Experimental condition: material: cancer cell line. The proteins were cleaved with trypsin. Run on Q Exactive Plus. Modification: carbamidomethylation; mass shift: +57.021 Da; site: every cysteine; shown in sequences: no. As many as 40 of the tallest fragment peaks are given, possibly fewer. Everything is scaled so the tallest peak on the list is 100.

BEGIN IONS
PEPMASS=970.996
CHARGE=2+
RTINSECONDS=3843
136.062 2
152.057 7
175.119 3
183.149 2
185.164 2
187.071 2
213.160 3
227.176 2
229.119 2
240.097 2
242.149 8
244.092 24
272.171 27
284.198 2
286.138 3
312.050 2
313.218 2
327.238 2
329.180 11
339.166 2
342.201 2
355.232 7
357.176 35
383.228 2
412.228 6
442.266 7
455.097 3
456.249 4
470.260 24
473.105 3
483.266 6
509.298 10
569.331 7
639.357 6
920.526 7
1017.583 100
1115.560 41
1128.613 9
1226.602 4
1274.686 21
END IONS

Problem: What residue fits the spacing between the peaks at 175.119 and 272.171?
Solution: Observed difference: 97.052. Matching residue: proline (P). Residue mass: 97.053.

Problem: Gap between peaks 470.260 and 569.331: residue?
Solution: The distance between the peaks is 99.071, which fits the residue mass of valine (V), 99.068.

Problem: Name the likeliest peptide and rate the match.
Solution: DAGLLVEQPPLAGVAAS[Phospho]PR
Reliability: 99%
Competing matches: none found

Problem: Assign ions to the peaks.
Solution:
y11-H3PO4 1017.583
y11 1115.560
b4 357.176
y2 272.171
b3 244.092
b5 470.260
y13-H3PO4 1274.686
a4 329.180
y11-H3PO4++ 509.298
internal AGL 242.149
b6 569.331
y10-H3PO4 920.526
a5 442.266
internal AGLL 355.232
y7-H3PO4 639.357
y4-H3PO4 412.228
y5-H3PO4 483.266
internal LV 213.160
y1 175.119
b2 187.071
internal LV-CO 185.164
internal LL 227.176
internal GLL 284.198
internal LVE 342.201
b4-H2O 339.166
internal VE 229.119

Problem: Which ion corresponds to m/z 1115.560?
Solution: Ion: y11. m/z: 1115.560. Corresponds to the last 11 residues (PPLAGVAASPR), charge 1+.

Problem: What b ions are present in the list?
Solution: b2, b3, b4, b5 and b6.

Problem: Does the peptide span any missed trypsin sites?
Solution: Zero missed sites.